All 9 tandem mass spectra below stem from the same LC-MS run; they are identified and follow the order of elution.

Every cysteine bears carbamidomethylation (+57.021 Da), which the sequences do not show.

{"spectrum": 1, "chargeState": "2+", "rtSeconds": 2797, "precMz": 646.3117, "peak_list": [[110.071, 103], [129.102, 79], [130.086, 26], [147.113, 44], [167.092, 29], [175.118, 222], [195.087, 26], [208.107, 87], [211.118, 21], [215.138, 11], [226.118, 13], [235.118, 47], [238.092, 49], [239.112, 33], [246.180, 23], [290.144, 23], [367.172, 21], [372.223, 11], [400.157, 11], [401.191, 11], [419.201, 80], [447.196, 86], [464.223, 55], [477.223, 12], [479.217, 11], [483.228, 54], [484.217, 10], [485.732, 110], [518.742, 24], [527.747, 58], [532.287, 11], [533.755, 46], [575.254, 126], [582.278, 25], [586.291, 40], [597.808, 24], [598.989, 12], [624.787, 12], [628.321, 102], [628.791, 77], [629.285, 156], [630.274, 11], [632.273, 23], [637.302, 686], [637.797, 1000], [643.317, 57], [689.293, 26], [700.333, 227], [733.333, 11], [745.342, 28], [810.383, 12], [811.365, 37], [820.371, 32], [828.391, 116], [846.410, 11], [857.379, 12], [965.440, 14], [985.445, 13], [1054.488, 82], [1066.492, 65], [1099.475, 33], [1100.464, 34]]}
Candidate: QPTHQGGPAQDR
How sure: good
Precursor error: +1.8 ppm; Order not shown by the fragments: P8-Q10
Fragment annotation: 110.071 immonium H | 175.118 y1 | 208.107 b2-H2O | 211.118 internal-TH-CO | 226.118 b2 | 239.112 internal-TH | 290.144 y2 | 367.172 internal-THQ | 447.196 b4-NH3 | 464.223 b4 | 483.228 y9(2+) | 533.755 y10(2+) | 575.254 b5-NH3 | 582.278 y11(2+) | 586.291 y5 | 632.273 b6-NH3 | 637.302 precursor-H2O(2+) | 637.797 precursor-NH3(2+) | 643.317 y6 | 689.293 b7-NH3 | 700.333 y7 | 810.383 y8-H2O | 811.365 y8-NH3 | 828.391 y8 | 857.379 b9-NH3 | 985.445 b10-NH3 | 1066.492 y10 | 1099.475 b11-H2O | 1100.464 b11-NH3

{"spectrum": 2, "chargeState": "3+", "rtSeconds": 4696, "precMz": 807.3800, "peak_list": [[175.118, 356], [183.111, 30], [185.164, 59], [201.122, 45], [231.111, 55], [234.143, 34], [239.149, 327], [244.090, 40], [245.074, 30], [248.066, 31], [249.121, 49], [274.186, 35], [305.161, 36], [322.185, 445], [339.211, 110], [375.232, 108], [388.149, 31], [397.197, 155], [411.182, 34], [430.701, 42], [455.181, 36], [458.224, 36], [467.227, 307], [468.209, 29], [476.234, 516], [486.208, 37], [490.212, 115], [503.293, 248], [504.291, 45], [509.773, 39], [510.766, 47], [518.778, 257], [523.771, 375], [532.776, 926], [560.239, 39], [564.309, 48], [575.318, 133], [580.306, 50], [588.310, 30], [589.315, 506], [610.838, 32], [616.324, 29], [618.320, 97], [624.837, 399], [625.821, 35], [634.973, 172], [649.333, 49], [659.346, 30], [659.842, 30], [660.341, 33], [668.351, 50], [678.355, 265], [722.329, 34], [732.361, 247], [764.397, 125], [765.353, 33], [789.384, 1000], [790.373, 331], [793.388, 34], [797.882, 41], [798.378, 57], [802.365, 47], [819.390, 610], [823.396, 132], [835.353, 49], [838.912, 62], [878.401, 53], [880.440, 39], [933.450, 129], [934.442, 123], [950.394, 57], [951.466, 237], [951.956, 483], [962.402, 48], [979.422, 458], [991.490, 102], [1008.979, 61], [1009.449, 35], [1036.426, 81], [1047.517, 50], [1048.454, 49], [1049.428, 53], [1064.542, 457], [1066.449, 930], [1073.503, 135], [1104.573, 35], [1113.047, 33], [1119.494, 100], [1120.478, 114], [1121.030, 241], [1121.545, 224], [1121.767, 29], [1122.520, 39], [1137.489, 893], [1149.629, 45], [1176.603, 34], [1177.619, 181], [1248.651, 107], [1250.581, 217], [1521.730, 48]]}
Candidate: [Acetyl]-M[Oxidation]VRPNQDGTLIASCSNDQTVR
How sure: firm
Precursor error: -1.6 ppm; Order not shown by the fragments: M1-D7, G8-L10
Fragment annotation: 175.118 y1 | 274.186 y2 | 375.232 y3 | 490.212 y8(2+) | 503.293 y4 | 560.239 y10-H2O(2+) | 618.320 y5 | 732.361 y6 | 802.365 y7-NH3 | 819.390 y7 | 962.402 y8-NH3 | 979.422 y8 | 1048.454 y9-H2O | 1049.428 y9-NH3 | 1066.449 y9 | 1119.494 y10-H2O | 1120.478 y10-NH3 | 1137.489 y10 | 1250.581 y11 | 1521.730 y14

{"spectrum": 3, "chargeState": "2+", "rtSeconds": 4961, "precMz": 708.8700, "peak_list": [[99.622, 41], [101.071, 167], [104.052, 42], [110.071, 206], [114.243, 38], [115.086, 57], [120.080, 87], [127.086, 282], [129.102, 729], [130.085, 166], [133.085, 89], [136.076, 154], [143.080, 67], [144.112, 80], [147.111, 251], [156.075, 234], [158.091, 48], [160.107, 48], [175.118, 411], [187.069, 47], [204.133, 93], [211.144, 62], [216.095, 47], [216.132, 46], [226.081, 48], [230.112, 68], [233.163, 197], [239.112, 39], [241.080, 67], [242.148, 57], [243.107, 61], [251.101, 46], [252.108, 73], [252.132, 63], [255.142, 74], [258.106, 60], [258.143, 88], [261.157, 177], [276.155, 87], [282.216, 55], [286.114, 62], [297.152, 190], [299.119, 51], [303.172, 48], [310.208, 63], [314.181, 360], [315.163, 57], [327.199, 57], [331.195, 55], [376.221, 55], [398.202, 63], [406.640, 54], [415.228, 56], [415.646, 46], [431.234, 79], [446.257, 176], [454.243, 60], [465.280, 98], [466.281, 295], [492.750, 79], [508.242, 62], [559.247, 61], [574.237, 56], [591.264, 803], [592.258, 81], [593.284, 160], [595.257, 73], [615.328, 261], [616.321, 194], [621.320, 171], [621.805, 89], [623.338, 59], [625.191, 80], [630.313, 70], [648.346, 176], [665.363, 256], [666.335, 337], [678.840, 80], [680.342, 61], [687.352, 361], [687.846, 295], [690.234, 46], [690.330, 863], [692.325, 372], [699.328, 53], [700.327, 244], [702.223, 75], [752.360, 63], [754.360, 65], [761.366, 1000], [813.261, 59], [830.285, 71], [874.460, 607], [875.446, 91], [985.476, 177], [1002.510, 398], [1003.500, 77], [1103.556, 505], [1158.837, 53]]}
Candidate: [Carbamyl]-AAKTQLAVCQQR
How sure: firm
Precursor error: -3.4 ppm; Order not shown by the fragments: A1-K3
Fragment annotation: 101.071 immonium Q | 158.091 a2 | 175.118 y1 | 297.152 b3-NH3 | 303.172 y2 | 314.181 b3 | 398.202 b4-NH3 | 415.228 b4 | 431.234 y3 | 574.237 y4-NH3 | 591.264 y4 | 690.330 y5 | 761.366 y6 | 874.460 y7 | 985.476 y8-NH3 | 1002.510 y8 | 1103.556 y9

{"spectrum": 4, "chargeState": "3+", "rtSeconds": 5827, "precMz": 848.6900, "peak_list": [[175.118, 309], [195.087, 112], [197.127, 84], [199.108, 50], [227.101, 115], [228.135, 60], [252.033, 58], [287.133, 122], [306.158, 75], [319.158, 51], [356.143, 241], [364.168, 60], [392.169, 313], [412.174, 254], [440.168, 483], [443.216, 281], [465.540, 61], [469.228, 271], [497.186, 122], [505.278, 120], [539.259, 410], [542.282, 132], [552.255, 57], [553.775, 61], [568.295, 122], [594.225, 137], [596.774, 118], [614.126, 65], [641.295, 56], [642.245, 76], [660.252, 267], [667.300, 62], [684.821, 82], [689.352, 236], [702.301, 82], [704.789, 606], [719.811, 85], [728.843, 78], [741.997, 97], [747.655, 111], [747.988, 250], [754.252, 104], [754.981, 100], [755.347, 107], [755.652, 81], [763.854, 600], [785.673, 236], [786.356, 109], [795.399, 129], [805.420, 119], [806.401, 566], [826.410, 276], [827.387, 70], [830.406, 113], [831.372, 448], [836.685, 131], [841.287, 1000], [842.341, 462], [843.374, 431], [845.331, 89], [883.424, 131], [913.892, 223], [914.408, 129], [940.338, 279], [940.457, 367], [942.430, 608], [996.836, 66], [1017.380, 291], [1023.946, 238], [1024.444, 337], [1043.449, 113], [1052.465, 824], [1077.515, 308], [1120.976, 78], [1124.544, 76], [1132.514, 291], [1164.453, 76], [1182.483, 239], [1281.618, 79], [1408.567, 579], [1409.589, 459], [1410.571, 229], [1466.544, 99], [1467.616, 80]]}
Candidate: GMGGHGYGGAGDASSGFHGGHFVHMR isolated at M+1
How sure: good
Order not shown by the fragments: G1-M2, G8-A10, G11-D12, A13-S14, G16-F17
Fragment annotation: 175.118 y1 | 306.158 y2 | 412.174 a5 | 440.168 b5 | 443.216 y3 | 497.186 b6 | 539.259 y9(2+) | 542.282 y4 | 641.295 y11(2+) | 642.245 b7-H2O | 660.252 b7 | 684.821 y12(2+) | 689.352 y5 | 719.811 y13-NH3(2+) | 755.347 y14-NH3(2+) | 763.854 y14(2+) | 785.673 y24(3+) | 826.410 y6 | 845.331 b10 | 883.424 y7 | 940.457 y8 | 942.430 y19(2+) | 1017.380 b12 | 1023.946 y20(2+) | 1024.444 y20(2+) iso1 | 1043.449 y21-H2O(2+) | 1052.465 y21(2+) | 1077.515 y9 | 1120.976 y22(2+) | 1281.618 y11

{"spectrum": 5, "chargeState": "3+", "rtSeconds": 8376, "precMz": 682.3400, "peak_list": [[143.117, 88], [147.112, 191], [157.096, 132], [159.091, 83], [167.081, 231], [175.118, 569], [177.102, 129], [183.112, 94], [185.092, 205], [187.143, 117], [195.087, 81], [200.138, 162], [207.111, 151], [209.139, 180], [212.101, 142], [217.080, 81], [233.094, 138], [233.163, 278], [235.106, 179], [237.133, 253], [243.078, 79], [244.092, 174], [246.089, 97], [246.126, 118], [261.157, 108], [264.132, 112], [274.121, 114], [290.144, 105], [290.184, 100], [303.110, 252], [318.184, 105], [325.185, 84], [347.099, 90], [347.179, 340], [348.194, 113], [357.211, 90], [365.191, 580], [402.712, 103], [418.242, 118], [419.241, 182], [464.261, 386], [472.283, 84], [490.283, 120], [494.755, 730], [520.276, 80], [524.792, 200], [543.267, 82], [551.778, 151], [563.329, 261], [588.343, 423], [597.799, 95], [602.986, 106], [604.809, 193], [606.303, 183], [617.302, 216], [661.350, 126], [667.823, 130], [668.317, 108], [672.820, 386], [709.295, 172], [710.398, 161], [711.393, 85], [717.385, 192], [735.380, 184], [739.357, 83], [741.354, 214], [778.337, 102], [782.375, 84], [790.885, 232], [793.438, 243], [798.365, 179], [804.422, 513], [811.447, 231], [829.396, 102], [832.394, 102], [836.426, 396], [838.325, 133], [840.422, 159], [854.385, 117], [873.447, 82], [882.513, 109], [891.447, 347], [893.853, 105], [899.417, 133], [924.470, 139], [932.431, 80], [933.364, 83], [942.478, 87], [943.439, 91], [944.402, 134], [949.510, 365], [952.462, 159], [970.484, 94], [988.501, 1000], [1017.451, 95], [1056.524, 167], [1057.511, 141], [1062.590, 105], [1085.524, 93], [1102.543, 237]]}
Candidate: NLHVVFTMNPSSEGLKDR isolated at M+1
How sure: good
Order not shown by the fragments: N1-L2, G14-L15
Fragment annotation: 157.096 internal-PS-CO | 167.081 internal-PS-H2O | 175.118 y1 | 185.092 internal-PS | 200.138 a2 | 209.139 internal-HV-CO | 212.101 internal-NP | 217.080 internal-SE | 233.094 internal-TM | 237.133 internal-HV | 246.089 internal-MN | 290.144 y2 | 347.179 b3-H2O | 357.211 internal-LKD | 365.191 b3 | 402.712 y7(2+) | 418.242 y3 | 464.261 b4 | 494.755 y9(2+) | 543.267 y10-NH3(2+) | 551.778 y10(2+) | 563.329 b5 | 588.343 y5 | 606.303 y16(3+) | 617.302 y11(2+) | 667.823 y12(2+) | 710.398 b6 | 717.385 y6 | 741.354 y13(2+) | 782.375 y14-NH3(2+) | 790.885 y14(2+) | 793.438 b7-H2O | 804.422 y7 | 811.447 b7 | 840.422 y15(2+) | 873.447 y8-H2O | 891.447 y8 | 924.470 b8-H2O | 942.478 b8 | 970.484 y9-H2O | 988.501 y9 | 1056.524 b9 | 1085.524 y10-NH3 | 1102.543 y10

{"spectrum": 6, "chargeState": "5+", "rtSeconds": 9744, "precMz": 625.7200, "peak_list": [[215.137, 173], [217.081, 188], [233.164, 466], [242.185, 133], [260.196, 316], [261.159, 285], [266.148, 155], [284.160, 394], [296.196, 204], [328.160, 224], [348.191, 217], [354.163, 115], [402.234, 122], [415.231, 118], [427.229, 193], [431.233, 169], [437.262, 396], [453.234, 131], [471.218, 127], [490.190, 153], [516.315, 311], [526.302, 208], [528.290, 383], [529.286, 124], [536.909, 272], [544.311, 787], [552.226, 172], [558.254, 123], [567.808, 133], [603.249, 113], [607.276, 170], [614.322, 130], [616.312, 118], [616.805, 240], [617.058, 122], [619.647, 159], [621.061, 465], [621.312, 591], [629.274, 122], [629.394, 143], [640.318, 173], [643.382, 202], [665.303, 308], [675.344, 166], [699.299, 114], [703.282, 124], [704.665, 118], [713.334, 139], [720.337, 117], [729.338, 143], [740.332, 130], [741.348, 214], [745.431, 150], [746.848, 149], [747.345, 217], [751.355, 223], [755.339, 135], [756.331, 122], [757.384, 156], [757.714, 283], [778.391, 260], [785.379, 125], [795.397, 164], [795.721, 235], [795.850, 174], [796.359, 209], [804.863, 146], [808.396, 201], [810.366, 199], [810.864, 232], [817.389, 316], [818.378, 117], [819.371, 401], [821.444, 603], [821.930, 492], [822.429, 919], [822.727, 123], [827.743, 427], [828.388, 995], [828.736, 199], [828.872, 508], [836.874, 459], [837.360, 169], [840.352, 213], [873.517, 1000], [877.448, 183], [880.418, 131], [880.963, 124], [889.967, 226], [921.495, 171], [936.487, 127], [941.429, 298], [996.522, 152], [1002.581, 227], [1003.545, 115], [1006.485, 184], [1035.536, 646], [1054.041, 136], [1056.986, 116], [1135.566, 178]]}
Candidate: FLSPVVPN[Deamidated]YDNVHPNYHKEPFLQQLK
How sure: good
Lower-ranked matches: FLSPVVPNYDNVHPNYHKEPFLQQLK isolated at M+1 (speculative)
The extra dalton could be deamidation or an isotope peak.
Precursor error: -5.8 ppm; Order not shown by the fragments: F1-L2, P4-V5, N11-V12, P14-E19, P20-F21, L25-K26
Fragment annotation (first sequence): 233.164 a2 | 242.185 y2-H2O | 260.196 y2 | 261.159 b2 | 266.148 internal-SPV-H2O | 284.160 internal-SPV | 296.196 internal-PVV | 348.191 b3 | 427.229 b4-H2O | 437.262 y7(2+) | 516.315 y4 | 526.302 b5-H2O | 544.311 b5 | 629.394 y5 | 640.318 internal-PNYHK | 643.382 b6 | 751.355 b19(3+) | 757.384 y18(3+) | 757.714 y18(3+) iso1 | 795.721 y19(3+) | 821.444 y13(2+) | 873.517 y7 | 880.963 y14-H2O(2+) | 889.967 y14(2+) | 996.522 y16(2+) | 1054.041 y17(2+) | 1135.566 y18(2+)

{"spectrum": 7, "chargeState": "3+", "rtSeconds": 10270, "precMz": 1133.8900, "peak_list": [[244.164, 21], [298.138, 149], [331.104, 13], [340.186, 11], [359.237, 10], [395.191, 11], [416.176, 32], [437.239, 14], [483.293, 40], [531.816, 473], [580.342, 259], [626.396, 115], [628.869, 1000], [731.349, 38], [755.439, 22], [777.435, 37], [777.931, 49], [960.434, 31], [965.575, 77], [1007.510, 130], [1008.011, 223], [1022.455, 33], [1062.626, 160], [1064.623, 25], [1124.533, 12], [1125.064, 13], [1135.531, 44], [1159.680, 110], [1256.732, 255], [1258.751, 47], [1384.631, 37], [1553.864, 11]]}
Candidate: NAETPEATTQQETDTDLPEAPPPPLEPAVIAR isolated at M+1
How sure: good
Order not shown by the fragments: N1-T4, P5-L17, P18-A20, P24-L25, P27-V29, I30-R32
Fragment annotation: 298.138 internal-PEA | 340.186 internal-LPE | 359.237 y3 | 395.191 internal-PEAP | 416.176 b4 | 437.239 internal-PPLE | 483.293 y9(2+) | 531.816 y10(2+) | 580.342 y11(2+) | 626.396 y6 | 628.869 y12(2+) | 755.439 y7 | 777.435 y15(2+) | 777.931 y15(2+) iso1 | 965.575 y9 | 1062.626 y10 | 1159.680 y11 | 1256.732 y12 | 1553.864 y15

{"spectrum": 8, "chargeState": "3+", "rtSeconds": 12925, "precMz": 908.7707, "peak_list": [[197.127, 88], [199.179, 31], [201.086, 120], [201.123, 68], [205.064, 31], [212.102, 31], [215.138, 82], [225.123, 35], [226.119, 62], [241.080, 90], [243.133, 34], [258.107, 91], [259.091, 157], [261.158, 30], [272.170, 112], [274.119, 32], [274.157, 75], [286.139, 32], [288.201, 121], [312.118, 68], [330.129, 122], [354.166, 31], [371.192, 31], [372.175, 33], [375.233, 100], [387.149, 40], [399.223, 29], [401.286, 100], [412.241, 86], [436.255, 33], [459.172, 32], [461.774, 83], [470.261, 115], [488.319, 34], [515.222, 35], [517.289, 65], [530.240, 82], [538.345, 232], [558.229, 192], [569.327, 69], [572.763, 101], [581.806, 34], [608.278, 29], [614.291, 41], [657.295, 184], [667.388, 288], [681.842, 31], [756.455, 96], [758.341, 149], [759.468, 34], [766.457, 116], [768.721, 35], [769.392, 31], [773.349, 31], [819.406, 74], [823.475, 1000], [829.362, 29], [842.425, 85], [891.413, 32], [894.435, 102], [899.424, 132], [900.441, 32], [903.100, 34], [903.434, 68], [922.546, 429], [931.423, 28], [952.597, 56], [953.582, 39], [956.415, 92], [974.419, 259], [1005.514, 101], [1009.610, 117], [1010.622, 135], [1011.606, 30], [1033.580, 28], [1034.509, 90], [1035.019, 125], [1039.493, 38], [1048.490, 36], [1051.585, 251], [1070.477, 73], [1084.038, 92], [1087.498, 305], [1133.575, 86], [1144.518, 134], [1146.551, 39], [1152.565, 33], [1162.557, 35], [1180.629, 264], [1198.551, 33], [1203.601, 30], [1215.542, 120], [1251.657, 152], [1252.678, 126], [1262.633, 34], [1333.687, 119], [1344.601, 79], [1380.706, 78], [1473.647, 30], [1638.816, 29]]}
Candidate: [Carbamyl]-TFEHVTSEIGAEEAEEVGVEHLLR
How sure: firm
Precursor error: -5.0 ppm; Order not shown by the fragments: T1-E3, S7-E8, L23-R24
Fragment annotation: 201.086 internal-AE | 201.123 internal-VT | 215.138 internal-EI-CO | 225.123 internal-EI-H2O | 241.080 internal-EE-H2O | 243.133 internal-EI | 258.107 internal-GAE | 259.091 internal-EE | 274.119 b2-H2O | 286.139 internal-EVG | 288.201 y2 | 312.118 internal-AEE-H2O | 330.129 internal-AEE | 371.192 internal-EIGA | 387.149 internal-GAEE | 401.286 y3 | 412.241 y7(2+) | 459.172 internal-EEAE | 461.774 y8(2+) | 517.289 y9-H2O(2+) | 538.345 y4 | 558.229 b4 | 572.763 b10(2+) | 581.806 y10-H2O(2+) | 608.278 b11(2+) | 657.295 b5 | 667.388 y5 | 681.842 y12-H2O(2+) | 758.341 b6 | 766.457 y6 | 768.721 y21(3+) | 819.406 y15(2+) | 823.475 y7 | 903.100 precursor-NH3(3+) | 903.434 precursor-NH3(3+) iso1 | 922.546 y8 | 956.415 b8-H2O | 974.419 b8 | 1033.580 y9-H2O | 1034.509 y19(2+) | 1035.019 y19(2+) iso1 | 1051.585 y9 | 1084.038 y20(2+) | 1087.498 b9 | 1144.518 b10 | 1152.565 y21(2+) | 1180.629 y10 | 1215.542 b11 | 1251.657 y11 | 1344.601 b12 | 1380.706 y12 | 1473.647 b13

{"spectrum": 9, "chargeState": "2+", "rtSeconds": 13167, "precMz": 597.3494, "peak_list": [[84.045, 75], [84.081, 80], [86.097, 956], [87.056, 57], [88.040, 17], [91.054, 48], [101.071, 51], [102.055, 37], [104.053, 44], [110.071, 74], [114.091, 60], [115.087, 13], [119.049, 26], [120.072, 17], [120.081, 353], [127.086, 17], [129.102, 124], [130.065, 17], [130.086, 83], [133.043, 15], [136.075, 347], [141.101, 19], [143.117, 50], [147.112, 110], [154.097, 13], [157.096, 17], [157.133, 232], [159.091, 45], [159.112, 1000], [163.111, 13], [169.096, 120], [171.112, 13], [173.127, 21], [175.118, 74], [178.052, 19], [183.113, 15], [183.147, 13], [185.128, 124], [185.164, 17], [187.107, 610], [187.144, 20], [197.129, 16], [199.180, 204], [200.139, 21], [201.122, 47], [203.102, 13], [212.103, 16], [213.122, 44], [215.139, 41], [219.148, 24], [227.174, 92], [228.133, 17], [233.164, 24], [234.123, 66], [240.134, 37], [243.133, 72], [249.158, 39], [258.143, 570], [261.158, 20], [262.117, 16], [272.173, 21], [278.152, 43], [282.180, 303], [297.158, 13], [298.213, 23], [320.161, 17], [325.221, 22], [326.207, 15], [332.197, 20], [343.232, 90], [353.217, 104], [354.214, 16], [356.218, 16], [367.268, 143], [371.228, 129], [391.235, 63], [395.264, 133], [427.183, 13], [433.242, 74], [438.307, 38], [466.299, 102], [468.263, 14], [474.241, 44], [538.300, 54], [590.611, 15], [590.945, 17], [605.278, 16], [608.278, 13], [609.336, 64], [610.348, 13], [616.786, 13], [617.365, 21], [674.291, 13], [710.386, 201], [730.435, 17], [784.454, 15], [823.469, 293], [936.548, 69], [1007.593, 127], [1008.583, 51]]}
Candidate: SVAIITAFLMK
How sure: firm
Precursor error: -4.0 ppm; Order not shown by the fragments: S1-V2
Fragment annotation: 84.081 immonium K-NH3 | 86.097 immonium L/I | 104.053 immonium M | 120.081 immonium F | 129.102 y1-H2O | 130.086 y1-NH3 | 143.117 internal-VA-CO | 147.112 y1 | 157.133 internal-AI-CO | 159.112 a2 | 169.096 b2-H2O | 171.112 internal-VA | 185.128 internal-AI | 187.107 b2 | 187.144 internal-IT-CO | 197.129 internal-IT-H2O | 199.180 internal-II-CO | 215.139 internal-IT | 227.174 internal-II | 233.164 internal-FL-CO | 240.134 b3-H2O | 258.143 b3 | 261.158 internal-FL | 278.152 y2 | 298.213 internal-AII | 320.161 internal-TAF | 332.197 internal-AFL | 343.232 a4 | 353.217 b4-H2O | 371.228 b4 | 391.235 y3 | 433.242 internal-ITAF | 466.299 b5-H2O | 538.300 y4 | 609.336 y5 | 710.386 y6 | 823.469 y7 | 936.548 y8 | 1007.593 y9

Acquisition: Origin (species): Homo sapiens. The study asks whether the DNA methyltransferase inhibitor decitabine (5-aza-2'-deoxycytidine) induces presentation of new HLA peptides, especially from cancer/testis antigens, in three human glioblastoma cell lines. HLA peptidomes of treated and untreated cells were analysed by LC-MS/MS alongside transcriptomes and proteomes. Sample conditions: material: glioblastoma cell line cells. Fragmentation = HCD.